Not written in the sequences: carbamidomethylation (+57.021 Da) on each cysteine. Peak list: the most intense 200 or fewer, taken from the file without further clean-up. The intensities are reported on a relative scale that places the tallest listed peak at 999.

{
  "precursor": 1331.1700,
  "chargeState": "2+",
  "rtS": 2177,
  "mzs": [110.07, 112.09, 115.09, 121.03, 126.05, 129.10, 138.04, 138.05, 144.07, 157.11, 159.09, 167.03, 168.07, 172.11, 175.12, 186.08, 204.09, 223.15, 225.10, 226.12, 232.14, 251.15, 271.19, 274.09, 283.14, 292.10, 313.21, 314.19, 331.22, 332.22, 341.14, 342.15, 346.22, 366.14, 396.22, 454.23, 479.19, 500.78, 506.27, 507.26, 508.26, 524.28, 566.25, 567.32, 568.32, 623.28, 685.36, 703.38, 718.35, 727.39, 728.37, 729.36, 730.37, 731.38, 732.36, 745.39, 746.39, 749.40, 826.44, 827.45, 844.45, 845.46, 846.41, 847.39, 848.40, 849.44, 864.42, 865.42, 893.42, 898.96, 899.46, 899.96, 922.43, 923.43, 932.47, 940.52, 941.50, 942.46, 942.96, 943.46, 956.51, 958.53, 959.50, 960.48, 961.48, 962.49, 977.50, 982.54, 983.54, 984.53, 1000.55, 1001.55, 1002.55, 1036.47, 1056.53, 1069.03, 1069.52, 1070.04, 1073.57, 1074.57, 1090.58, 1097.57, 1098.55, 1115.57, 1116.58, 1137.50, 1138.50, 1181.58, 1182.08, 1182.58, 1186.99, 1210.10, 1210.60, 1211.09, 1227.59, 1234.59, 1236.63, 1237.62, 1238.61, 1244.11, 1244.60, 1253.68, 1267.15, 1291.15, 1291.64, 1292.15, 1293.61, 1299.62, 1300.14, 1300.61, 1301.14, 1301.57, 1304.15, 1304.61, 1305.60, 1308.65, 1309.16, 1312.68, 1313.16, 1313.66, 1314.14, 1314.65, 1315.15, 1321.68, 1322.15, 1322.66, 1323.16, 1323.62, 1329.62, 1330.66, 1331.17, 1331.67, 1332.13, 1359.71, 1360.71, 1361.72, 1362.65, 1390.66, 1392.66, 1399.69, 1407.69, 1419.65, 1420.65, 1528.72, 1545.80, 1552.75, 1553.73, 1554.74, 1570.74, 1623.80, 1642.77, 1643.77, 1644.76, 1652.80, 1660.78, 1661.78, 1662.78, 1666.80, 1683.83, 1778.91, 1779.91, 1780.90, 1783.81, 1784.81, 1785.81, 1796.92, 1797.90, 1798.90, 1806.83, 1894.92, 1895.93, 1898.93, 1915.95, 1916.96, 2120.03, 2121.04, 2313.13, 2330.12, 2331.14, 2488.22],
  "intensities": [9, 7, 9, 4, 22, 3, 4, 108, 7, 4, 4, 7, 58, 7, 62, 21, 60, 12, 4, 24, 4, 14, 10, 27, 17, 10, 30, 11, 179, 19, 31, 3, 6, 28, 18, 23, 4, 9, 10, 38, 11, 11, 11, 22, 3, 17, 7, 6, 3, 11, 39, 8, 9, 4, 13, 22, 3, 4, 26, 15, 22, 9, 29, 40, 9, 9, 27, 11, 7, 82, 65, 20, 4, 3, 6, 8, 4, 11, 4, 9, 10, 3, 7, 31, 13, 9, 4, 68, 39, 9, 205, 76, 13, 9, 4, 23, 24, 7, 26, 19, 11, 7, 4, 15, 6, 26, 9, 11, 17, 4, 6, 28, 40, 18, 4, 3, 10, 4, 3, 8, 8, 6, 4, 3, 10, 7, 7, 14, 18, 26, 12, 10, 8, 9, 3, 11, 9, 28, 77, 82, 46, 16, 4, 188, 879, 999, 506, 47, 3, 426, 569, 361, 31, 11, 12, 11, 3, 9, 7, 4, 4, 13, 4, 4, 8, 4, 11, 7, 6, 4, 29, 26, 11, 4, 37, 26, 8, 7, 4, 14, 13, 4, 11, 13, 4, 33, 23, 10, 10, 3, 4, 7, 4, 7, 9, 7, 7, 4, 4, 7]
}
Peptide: QLGPQPQDIIYYEDGVVPTTDRR isolated at M+1
Reliability: fairly high, 90%
Modified residues: none; Formula: C117H182N32O39; Calculated mass: 2659.3242 Da; Matched intensity: 78%; From protein: T-cell antigen CD7 (CD7, P09564); Organism: Homo sapiens; Observed mass: 2660.325 Da (M+1 peak); Order taken from the database: Q1-L2, P6-Q7, Y12-E13, G15-V17, P18-D21
Peak labels: 112.09 = immonium R-NH3, 157.11 = y1-H2O+, 175.12 = y1+, 226.12 = int(PQ), 283.14 = int(GPQ), 313.21 = y2-H2O+, 314.19 = y2-NH3+, 331.22 = y2+, 332.22 = y2+ iso1, 341.14 = int(PQD), 342.15 = int(PQD) iso1, 396.22 = b4+, 454.23 = int(PQDI), 506.27 = b5-H2O+, 507.26 = b5-NH3+, 508.26 = b5-NH3+ iso1, 524.28 = b5+, 566.25 = int(PQPQD), 567.32 = int(PQDII), 568.32 = int(PQDII) iso1, 727.39 = y6-H2O+, 728.37 = y6-NH3+, 729.36 = y6-NH3+ iso1, 730.37 = int(PQDIIY), 731.38 = int(PQDIIY) iso1, 732.36 = b7-NH3+, 745.39 = y6+, 749.40 = b7+, 846.41 = b8-H2O+, 847.39 = b8-NH3+, 848.40 = b8-NH3+ iso1, 864.42 = b8+, 865.42 = b8+ iso1, 898.96 = y15++, 899.46 = y15++ iso1, 899.96 = y15++ iso2, 959.50 = b9-H2O+, 960.48 = b9-NH3+, 961.48 = b9-NH3+ iso1, 977.50 = b9+, 982.54 = y9-H2O+, 983.54 = y9-H2O+ iso1, 1000.55 = y9+, 1001.55 = y9+ iso1, 1002.55 = y9+ iso2, 1069.03 = y18++, 1073.57 = b10-NH3+, 1074.57 = b10-NH3+ iso1, 1090.58 = b10+, 1097.57 = y10-H2O+, 1098.55 = y10-NH3+, 1115.57 = y10+, 1116.58 = y10+ iso1, 1181.58 = y20++, 1182.08 = y20++ iso1, 1182.58 = y20++ iso2, 1210.10 = y21++, 1210.60 = y21++ iso1, 1227.59 = y11-NH3+, 1236.63 = b11-NH3+, 1322.15 = parent-NH3++, 1322.66 = parent-NH3++ iso1, 1323.16 = parent-NH3++ iso2, 1330.66 = parent++, 1331.17 = parent++ iso1, 1331.67 = parent++ iso2, 1390.66 = y12-NH3+, 1399.69 = b12-NH3+, 1407.69 = y12+, 1528.72 = b13-NH3+, 1552.75 = y13-H2O+, 1553.73 = y13-NH3+, 1554.74 = y13-NH3+ iso1, 1570.74 = y13+, 1642.77 = b14-H2O+, 1643.77 = b14-H2O+ iso1, 1644.76 = b14-H2O+ iso2, 1660.78 = b14+, 1661.78 = b14+ iso1, 1662.78 = b14+ iso2, 1666.80 = y14-NH3+, 1683.83 = y14+, 1778.91 = y15-H2O+, 1779.91 = y15-H2O+ iso1, 1780.90 = y15-H2O+ iso2, 1796.92 = y15+, 1894.92 = y16-NH3+, 1895.93 = y16-NH3+ iso1, 1898.93 = b17-NH3+, 1915.95 = b17+, 1916.96 = b17+ iso1, 2120.03 = y18-NH3+, 2121.04 = y18-NH3+ iso1, 2330.12 = b21+, 2331.14 = b21+ iso1

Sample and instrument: The biological source of the sample is Homo sapiens. Precursors were fragmented using HCD.